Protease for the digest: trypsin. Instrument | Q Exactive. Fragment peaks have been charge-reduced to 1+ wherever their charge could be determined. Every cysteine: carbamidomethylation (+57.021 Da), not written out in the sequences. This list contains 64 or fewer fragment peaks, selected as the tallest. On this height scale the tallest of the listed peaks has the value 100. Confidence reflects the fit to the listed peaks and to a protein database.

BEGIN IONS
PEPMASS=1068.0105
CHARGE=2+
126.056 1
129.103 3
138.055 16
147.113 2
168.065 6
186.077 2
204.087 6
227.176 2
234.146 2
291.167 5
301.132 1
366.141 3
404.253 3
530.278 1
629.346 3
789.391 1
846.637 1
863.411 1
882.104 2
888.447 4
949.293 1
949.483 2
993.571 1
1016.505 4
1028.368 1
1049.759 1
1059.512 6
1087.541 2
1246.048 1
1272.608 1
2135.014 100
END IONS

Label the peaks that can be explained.
y1 +K 147.113
y2 +S 234.146
y3 +G 291.167
y4 +I 404.253
y8 863.411
b4 530.278
b5 +V 629.346
b7 +CV 888.447
b8 +Q 1016.505
b9 +A 1087.541
y1-H2O 129.103
parent-NH3++ 1059.512
parent 2135.014

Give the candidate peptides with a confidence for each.
1. MREIVCVQAGQCGNQIGSK [confident, 99%]

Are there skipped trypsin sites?
Cleavage was missed after R2, for a total of 1.

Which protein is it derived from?
Tubulin beta chain (TB927.1.2330, Q4GYY6), residues 1 to 19.

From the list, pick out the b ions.
b4, b5, b7, b8 and b9.